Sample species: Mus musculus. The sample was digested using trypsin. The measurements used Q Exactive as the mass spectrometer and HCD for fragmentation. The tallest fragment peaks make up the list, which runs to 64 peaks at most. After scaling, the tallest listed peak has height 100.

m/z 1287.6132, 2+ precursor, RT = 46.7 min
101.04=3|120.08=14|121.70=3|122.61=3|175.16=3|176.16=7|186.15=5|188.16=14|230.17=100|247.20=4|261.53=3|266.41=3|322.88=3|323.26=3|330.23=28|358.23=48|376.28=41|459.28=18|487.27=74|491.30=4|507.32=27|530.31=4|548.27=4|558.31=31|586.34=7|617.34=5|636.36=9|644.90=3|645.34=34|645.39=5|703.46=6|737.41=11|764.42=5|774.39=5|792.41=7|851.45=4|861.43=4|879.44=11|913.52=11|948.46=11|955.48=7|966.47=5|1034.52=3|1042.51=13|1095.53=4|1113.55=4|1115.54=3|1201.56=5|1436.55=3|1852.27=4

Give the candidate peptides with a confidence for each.
- (+229.16)-QEASFSSFSSSSASSMTEMK(+229.16)	very high

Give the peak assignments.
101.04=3 unknown|120.08=14 immonium F|121.70=3 unknown|122.61=3 unknown|175.16=3 unknown|176.16=7 unknown|186.15=5 unknown|188.16=14 unknown|230.17=100 intact tag|247.20=4 unknown|261.53=3 unknown|266.41=3 unknown|322.88=3 unknown|323.26=3 unknown|330.23=28 a1|358.23=48 b1|376.28=41 y1|459.28=18 a2|487.27=74 b2|491.30=4 unknown|507.32=27 y2|530.31=4 a3|548.27=4 unknown|558.31=31 b3|586.34=7 unknown|617.34=5 a4|636.36=9 y3|644.90=3 unknown|645.34=34 b4|645.39=5 unknown|703.46=6 unknown|737.41=11 y4|764.42=5 a5|774.39=5 b5-H2O|792.41=7 b5|851.45=4 a6|861.43=4 b6-H2O|879.44=11 b6|913.52=11 unknown|948.46=11 b7-H2O|955.48=7 y6|966.47=5 b7|1034.52=3 unknown|1042.51=13 y7|1095.53=4 b8-H2O|1113.55=4 b8|1115.54=3 unknown|1201.56=5 unknown|1436.55=3 unknown|1852.27=4 unknown